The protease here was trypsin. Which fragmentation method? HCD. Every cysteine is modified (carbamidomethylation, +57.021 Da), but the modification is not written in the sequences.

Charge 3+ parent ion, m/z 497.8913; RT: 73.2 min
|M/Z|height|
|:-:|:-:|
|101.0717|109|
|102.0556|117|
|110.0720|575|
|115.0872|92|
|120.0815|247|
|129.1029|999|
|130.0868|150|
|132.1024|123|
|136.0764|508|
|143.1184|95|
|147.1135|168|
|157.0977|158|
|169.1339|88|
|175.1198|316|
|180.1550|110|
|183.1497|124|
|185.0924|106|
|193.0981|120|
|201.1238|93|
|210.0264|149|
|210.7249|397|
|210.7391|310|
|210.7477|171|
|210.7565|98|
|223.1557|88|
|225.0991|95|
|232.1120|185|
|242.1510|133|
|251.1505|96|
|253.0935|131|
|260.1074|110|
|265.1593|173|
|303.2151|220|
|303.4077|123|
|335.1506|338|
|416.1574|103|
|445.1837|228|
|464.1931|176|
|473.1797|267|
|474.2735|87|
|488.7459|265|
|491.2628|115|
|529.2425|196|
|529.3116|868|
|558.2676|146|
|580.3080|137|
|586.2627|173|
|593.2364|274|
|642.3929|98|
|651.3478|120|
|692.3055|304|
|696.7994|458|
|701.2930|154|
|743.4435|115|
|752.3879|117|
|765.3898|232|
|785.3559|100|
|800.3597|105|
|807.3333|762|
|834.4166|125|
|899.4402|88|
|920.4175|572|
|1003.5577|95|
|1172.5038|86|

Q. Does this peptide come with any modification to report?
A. Nope.

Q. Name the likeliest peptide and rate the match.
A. VGYDHIDVEECR (99%)

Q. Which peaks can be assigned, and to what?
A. 102.0556 [imm. E]; 110.0720 [imm. H]; 129.1029 [a2+]; 136.0764 [imm. Y]; 157.0977 [b2+]; 175.1198 [y1+]; 223.1557 [HI-CO internal]; 225.0991 [DH-CO internal]; 251.1505 [HI internal]; 253.0935 [DH internal]; 335.1506 [y2+]; 416.1574 [YDH internal]; 464.1931 [y3+]; 473.1797 [GYDH internal]; 529.2425 [y8++]; 593.2364 [y4+]; 692.3055 [y5+]; 696.7994 [y11++]; 800.3597 [b7+]; 807.3333 [y6+]; 920.4175 [y7+]; 1172.5038 [y9+]

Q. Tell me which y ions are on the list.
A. y1, y2, y3, y4, y5, y6, y7, y8, y9 and y11.

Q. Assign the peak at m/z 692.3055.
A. The m/z 692.3055 peak is y5+, meaning the last 5 residues (VEECR), charge 1+.

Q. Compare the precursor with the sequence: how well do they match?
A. Expected m/z 497.8893; deviation +4.1 ppm.